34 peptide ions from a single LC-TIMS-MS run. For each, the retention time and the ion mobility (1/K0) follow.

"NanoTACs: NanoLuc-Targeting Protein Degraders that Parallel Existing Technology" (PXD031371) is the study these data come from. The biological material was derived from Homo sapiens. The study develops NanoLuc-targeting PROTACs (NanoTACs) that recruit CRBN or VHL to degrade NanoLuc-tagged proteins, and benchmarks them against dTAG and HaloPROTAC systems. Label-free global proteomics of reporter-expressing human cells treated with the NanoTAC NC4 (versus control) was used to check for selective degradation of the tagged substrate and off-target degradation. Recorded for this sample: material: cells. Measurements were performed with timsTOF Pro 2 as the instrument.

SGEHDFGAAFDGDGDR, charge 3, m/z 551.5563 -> 1/K0 0.785, RT 53.4 min
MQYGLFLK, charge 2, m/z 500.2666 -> 1/K0 0.835, RT 78.9 min
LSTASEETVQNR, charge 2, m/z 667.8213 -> 1/K0 0.922, RT 35.9 min
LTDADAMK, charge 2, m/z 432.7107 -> 1/K0 0.774, RT 32.6 min
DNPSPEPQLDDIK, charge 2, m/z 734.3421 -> 1/K0 0.969, RT 63.7 min
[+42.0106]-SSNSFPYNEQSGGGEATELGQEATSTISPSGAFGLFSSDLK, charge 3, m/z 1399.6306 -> 1/K0 1.280, RT 112.8 min
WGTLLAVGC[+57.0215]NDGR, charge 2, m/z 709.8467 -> 1/K0 0.948, RT 77.1 min
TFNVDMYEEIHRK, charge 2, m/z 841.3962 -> 1/K0 1.081, RT 62.2 min
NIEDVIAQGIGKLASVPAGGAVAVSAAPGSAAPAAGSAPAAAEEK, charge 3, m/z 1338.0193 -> 1/K0 1.211, RT 109.3 min
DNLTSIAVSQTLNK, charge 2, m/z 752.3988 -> 1/K0 1.018, RT 75.2 min
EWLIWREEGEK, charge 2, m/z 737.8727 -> 1/K0 0.981, RT 89.3 min
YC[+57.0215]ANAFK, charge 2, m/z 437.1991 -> 1/K0 0.776, RT 34.8 min
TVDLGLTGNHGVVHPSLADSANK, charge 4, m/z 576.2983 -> 1/K0 0.878, RT 67.0 min
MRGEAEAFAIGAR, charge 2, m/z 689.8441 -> 1/K0 0.961, RT 52.8 min
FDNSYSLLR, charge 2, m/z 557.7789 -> 1/K0 0.871, RT 68.1 min
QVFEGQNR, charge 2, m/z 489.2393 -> 1/K0 0.790, RT 14.9 min
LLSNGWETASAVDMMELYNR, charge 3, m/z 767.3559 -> 1/K0 0.968, RT 104.5 min
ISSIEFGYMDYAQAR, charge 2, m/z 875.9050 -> 1/K0 1.070, RT 89.7 min
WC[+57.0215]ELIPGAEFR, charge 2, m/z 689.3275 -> 1/K0 0.940, RT 90.6 min
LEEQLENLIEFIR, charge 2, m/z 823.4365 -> 1/K0 1.041, RT 109.2 min
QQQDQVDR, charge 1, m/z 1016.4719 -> 1/K0 1.378, RT 11.3 min
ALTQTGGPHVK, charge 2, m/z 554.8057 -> 1/K0 0.867, RT 13.8 min
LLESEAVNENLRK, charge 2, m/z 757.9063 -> 1/K0 1.050, RT 50.0 min
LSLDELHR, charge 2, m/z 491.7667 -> 1/K0 0.832, RT 52.9 min
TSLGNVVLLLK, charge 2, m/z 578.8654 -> 1/K0 0.898, RT 94.3 min
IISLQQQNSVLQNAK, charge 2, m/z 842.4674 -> 1/K0 1.069, RT 67.9 min
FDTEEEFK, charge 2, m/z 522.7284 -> 1/K0 0.838, RT 51.1 min
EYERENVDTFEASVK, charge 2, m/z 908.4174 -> 1/K0 1.102, RT 57.9 min
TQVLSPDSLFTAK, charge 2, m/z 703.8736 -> 1/K0 0.974, RT 86.1 min
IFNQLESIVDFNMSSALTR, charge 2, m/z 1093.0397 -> 1/K0 1.226, RT 110.6 min
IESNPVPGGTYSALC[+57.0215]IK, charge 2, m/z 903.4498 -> 1/K0 1.107, RT 78.0 min
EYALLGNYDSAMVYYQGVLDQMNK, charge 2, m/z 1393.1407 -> 1/K0 1.371, RT 111.8 min
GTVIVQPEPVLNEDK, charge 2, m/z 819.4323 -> 1/K0 1.030, RT 69.3 min
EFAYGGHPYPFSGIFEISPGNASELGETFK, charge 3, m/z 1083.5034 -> 1/K0 1.110, RT 108.0 min